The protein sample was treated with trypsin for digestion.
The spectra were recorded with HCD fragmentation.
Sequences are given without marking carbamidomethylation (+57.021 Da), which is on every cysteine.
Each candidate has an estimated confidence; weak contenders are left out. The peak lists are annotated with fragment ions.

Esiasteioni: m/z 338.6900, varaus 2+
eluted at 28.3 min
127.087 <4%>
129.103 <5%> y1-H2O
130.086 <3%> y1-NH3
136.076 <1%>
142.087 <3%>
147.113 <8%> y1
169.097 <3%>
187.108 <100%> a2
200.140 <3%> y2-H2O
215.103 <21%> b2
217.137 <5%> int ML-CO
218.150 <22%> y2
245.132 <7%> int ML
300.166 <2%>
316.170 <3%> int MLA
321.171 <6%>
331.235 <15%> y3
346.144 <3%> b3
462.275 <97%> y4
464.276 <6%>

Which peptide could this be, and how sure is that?
DVMLAK
Certainty: 95%